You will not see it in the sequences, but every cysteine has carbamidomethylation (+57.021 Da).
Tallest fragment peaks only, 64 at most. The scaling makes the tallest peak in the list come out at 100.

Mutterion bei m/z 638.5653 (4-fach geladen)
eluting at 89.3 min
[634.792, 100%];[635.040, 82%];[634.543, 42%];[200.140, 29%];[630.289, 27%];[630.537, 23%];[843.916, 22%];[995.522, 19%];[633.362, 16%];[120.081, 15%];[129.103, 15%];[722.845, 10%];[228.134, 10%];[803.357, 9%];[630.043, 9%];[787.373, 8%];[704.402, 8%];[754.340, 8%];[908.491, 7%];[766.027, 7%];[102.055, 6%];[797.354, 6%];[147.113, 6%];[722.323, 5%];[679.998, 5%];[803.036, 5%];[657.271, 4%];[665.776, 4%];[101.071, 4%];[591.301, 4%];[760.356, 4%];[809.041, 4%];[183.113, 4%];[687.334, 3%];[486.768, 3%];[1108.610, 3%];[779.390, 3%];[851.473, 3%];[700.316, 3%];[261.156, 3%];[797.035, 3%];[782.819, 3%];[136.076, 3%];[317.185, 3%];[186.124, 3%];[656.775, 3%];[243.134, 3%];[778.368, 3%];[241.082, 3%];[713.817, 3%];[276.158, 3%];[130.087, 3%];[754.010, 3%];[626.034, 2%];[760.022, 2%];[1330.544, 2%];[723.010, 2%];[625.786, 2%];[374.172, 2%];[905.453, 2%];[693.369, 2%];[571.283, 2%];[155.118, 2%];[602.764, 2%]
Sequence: GKQQEEENEGSNILSGFAPEFLK
Assignment confidence: near certain, 99%
Elemental formula: C111H171N29O40
Matched intensity: 22%
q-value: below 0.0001
Order taken from the database: G1-K2, Q3-E5, E7-N12, P19-L22
Peak labels:
101.071 Imm-Q
102.055 Imm-E
120.081 Imm-F
129.103 y1-H2O+
130.087 y1-NH3+
147.113 y1+
186.124 b2+
317.185 y5++
571.283 b5+
633.362 y5+
656.775 b12-H2O++
657.271 b12-NH3++
665.776 b12++
700.316 b6+
704.402 y6+
713.817 b13-NH3++
722.323 b13++
851.473 y7+
908.491 y8+
995.522 y9+
1108.610 y10+
1330.544 b12+

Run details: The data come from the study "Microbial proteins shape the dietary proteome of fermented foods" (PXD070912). The sample: material: tempeh; extract: SDS lysate, S-Trap tryptic peptides. Proteins were cut into peptides with trypsin. Instrument and fragmentation method: Orbitrap Exploris 480, HCD.